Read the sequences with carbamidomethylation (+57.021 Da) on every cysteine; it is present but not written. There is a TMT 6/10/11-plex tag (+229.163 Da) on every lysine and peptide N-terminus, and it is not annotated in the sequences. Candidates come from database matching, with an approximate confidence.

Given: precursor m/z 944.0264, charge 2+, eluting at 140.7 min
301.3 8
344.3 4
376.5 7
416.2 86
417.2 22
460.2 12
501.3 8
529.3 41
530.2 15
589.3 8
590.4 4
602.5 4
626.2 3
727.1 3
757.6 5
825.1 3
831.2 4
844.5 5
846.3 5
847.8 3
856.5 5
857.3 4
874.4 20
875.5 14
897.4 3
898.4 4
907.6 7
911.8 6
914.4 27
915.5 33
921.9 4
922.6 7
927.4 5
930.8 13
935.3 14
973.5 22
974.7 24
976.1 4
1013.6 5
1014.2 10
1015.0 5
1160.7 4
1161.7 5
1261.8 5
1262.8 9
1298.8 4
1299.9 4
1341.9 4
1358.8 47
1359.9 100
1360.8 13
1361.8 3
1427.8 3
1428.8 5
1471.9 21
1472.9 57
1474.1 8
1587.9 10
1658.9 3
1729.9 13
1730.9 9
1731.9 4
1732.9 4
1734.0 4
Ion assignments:
- y4, 460.2
- y5 +E, 589.3
- y8 +PVE, 914.4
- y9 +V, 1013.6
- y10 +F, 1160.7
- y12 +PT, 1358.8
- y13 +L, 1471.9
- b1 +A, 301.3
- b2 +D, 416.2
- b3 +L, 529.3
- b4 +P, 626.2
- b6 +TF, 874.4
- b7 +V, 973.5
- b10 +PVE, 1298.8
- b11 +E, 1427.8
- y8-NH3, 897.4
- b6-H2O, 856.5
- a3, 501.3
- p-H2O 2+, 935.3
- b2 M+1, 417.2
- b3 M+1, 530.2
- b6 M+1, 875.5
- b10 M+1, 1299.9
First choice: ADLPTFVPVEEALTR - near certain, 99%
Modified residues: only the fixed ones
Matched intensity: 48%
Cleavages seen: 9 of 14
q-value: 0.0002
Species: Paratrimastix pyriformis
Observed mass: 1886.038 Da
Order not shown by the fragments: P8-E10, A12-R15

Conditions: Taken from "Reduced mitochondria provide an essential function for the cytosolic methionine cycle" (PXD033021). Taxonomy: Paratrimastix pyriformis. The protease here was trypsin. The instrument in this experiment was Orbitrap Fusion; ions were fragmented by CID. Fragment m/z values are accurate only to about 0.5.